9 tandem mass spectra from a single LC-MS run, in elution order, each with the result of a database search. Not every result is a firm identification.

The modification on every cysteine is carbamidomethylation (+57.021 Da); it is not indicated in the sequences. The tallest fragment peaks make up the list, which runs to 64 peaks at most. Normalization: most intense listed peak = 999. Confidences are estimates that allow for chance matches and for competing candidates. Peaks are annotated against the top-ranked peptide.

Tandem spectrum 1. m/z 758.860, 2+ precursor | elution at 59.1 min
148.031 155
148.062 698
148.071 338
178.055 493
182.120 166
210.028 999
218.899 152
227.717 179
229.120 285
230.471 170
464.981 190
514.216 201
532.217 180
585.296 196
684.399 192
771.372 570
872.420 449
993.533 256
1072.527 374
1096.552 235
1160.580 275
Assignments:
229.120 b2
514.216 b5-H2O
532.217 b5
585.296 y5
771.372 y7
872.420 y8
1072.527 y10
Best candidate: IDESSLTGESDHVK
P(correct): 0.90
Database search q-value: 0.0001 | Residues the ladder does not order: I1-D2, E3-S4, G8-E9, S10-K14

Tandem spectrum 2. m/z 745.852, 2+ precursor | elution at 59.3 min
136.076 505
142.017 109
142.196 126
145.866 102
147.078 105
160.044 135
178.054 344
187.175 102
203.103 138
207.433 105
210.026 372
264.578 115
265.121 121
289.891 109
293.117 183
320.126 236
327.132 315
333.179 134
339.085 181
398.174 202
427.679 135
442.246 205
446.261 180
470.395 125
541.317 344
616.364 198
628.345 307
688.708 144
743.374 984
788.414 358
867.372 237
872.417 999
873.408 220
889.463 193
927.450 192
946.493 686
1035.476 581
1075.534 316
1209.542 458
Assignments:
203.103 a2
327.132 b4-H2O
333.179 y3
398.174 b5-H2O
446.261 y4
616.364 y6
788.414 y8
889.463 y9
946.493 y10
1075.534 y11
Best candidate: ETGGAEGTGDAVLGEK
P(correct): 0.90
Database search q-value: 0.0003 | Source protein: A-kinase anchor protein 1, mitochondrial (AKAP1, Q92667) | Residues the ladder does not order: E1-A5, G9-D10, A11-V12, G14-K16

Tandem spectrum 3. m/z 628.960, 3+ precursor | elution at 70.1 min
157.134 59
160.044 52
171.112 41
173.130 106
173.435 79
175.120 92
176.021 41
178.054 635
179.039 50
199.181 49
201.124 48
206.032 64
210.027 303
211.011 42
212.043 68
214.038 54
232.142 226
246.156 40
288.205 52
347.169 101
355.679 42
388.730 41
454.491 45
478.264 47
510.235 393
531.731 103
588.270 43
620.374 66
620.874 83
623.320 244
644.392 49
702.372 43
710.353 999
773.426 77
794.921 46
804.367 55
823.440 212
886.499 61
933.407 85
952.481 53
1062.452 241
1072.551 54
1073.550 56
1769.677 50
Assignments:
173.130 internal IS-CO
175.120 y1
201.124 internal IS
232.142 y2
347.169 y3
355.679 y6++
510.235 y4
531.731 b9++
588.270 b10++
623.320 y5
710.353 y6
804.367 b7
823.440 y7
933.407 b8
952.481 y8
1062.452 b9
Best candidate: AKKDDMDEEISIYDGR
P(correct): 0.99
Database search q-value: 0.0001 | Source protein: Calmegin (CLGN, O14967) | Residues the ladder does not order: A1-D7

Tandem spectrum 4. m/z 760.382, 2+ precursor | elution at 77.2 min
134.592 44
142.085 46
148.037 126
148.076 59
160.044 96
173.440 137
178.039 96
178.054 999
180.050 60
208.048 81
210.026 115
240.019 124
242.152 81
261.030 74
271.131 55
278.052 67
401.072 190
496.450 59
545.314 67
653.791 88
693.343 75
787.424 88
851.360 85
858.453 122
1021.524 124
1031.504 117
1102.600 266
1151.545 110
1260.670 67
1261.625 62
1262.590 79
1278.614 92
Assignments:
242.152 b2
545.314 y5
787.424 y8
858.453 y9
1021.524 y10
1278.614 y12
Best candidate: LQQEYAANGMGPLK
P(correct): 0.90
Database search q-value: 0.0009 | Source protein: Large neutral amino acids transporter small subunit 3 (SLC43A1, O75387) | Residues the ladder does not order: L1-Q2, Q3-E4, A7-G9, M10-K14

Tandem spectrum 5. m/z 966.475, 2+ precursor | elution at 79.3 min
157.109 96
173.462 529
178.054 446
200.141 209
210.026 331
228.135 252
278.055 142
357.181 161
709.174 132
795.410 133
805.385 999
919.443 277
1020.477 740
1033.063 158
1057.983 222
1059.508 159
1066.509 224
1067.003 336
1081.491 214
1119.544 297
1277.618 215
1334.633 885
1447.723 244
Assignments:
157.109 y1-H2O
200.141 a2
228.135 b2
357.181 b3
795.410 b8-H2O
805.385 y9
1020.477 y11
1119.544 y12
1277.618 y14
1334.633 y15
1447.723 y16
Best candidate: NLEQLGGTVTNPGGSGTSSR
P(correct): 0.90
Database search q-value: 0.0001 | Source protein: Syntaxin-binding protein 2 (STXBP2, Q15833) | Residues the ladder does not order: N1-L2, G7-T8, T10-N11, P12-R20

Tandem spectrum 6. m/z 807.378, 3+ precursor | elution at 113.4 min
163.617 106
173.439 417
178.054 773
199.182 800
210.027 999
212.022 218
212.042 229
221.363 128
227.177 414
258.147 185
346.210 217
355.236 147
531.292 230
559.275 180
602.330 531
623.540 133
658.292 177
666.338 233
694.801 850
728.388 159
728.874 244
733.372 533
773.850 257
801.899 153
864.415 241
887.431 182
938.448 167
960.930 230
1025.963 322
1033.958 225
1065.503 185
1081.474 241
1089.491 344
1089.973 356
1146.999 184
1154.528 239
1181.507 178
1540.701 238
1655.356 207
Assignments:
199.182 a2
227.177 b2
258.147 y2-NH3
346.210 y3
355.236 b3
531.292 y5
602.330 y6
733.372 y7
1181.507 y11
Best candidate: ILQEYVEHQVDDAM(ox)MANAAQK
P(correct): 0.90
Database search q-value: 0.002 | Source protein: Asparagine synthetase [glutamine-hydrolyzing] (ASNS, P08243) | Residues the ladder does not order: E4-V10, D11-M14, N17-A18, A19-K21

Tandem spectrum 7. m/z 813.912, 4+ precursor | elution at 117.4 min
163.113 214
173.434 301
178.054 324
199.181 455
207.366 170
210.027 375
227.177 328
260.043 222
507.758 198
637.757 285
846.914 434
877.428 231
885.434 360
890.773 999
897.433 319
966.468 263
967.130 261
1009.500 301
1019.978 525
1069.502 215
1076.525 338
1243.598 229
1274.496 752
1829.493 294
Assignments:
199.181 a2
227.177 b2
846.914 y16++
890.773 y25+++
897.433 y17++
1009.500 y28+++
1019.978 y19++
1076.525 y20++
Best candidate: LLLQDPGNHLINMTSSTTLNLSADRDAGER
P(correct): 0.60

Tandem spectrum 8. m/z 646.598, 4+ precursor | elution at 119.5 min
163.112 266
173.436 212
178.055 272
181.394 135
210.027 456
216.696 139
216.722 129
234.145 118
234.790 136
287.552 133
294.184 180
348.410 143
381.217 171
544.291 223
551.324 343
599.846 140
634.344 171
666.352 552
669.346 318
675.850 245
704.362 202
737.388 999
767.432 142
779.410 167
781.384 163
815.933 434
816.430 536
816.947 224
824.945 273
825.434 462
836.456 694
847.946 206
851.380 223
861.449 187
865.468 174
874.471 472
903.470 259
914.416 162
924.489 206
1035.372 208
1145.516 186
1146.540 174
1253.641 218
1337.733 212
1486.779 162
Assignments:
234.145 y2
381.217 y3
551.324 y5
666.352 y6
669.346 b12++
737.388 y7
815.933 b15-H2O++
816.430 b15-NH3++
824.945 b15++
836.456 y8
865.468 b16-H2O++
874.471 b16++
Best candidate: DKETGDIKELHAPLTVVADGLFSK
P(correct): 0.90
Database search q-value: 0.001 | Source protein: Squalene monooxygenase (SQLE, Q14534) | Residues the ladder does not order: D1-A12, P13-T15, G20-L21, S23-K24

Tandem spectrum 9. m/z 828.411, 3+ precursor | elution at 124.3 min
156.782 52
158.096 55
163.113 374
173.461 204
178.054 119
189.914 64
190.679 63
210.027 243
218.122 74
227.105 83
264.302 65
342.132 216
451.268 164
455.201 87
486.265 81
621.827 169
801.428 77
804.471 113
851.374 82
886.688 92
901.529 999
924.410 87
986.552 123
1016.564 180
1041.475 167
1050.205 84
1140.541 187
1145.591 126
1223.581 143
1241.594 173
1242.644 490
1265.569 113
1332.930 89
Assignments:
227.105 internal PE
342.132 internal PED
451.268 y8++
621.827 y11++
804.471 y7
901.529 y8
1016.564 y9
1041.475 b9
1140.541 b10
1145.591 y10
1223.581 b11-H2O
1241.594 b11
1242.644 y11
Best candidate: GLTM(ox)LDHEQVTPEDPGAQFLIR
P(correct): 0.90
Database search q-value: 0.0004 | Source protein: SUMO-activating enzyme subunit 1 (SAE1, Q9UBE0) | Residues the ladder does not order: G1-Q9, G16-R22

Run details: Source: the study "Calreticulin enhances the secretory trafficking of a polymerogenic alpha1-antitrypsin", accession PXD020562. This one is from Homo sapiens. Sample conditions: strain: Huh7.5; material: hepatoma cells; treatment: transfected with eYFP-ATZ; extract: GFP-Trap pull-down of eYFP-ATZ. Proteolysis was carried out with trypsin. Fragmentation method: HCD.